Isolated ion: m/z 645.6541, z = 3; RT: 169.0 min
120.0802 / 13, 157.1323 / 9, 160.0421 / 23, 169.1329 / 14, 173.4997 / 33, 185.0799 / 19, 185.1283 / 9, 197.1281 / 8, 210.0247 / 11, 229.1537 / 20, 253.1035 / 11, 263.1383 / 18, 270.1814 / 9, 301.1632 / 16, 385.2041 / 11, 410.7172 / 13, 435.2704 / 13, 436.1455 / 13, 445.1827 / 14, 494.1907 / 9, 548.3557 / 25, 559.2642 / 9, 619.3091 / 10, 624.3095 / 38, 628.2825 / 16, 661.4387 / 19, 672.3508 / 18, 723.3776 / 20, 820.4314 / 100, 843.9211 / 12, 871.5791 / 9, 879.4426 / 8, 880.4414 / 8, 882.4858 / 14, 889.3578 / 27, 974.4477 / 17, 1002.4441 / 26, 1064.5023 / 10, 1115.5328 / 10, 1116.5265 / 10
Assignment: LAMQEFM(ox)ILPVGASSFR + a sodium ion in place of a proton (+21.982 Da) (site open) (0.30) or LAM(ox)QEFMILPVGASSFR + a sodium ion in place of a proton (+21.982 Da) (site open) (0.10)
The doubt is over which residue is modified.
Annotation (top candidate): 120.08 imm(F), 157.13 a(2), 185.13 b(2), 410.72 y(8)^2+, 624.31 y(6), 723.38 y(7), 820.43 y(8), 889.36 b(7), 974.45 a(8), 1002.44 b(8), 1115.53 b(9), 1116.53 b(9) isotope

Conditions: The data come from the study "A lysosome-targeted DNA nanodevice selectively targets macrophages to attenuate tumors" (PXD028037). The specimen is from Mus musculus. Proteolysis was carried out with trypsin. Acquisition: HCD on Orbitrap Fusion Lumos.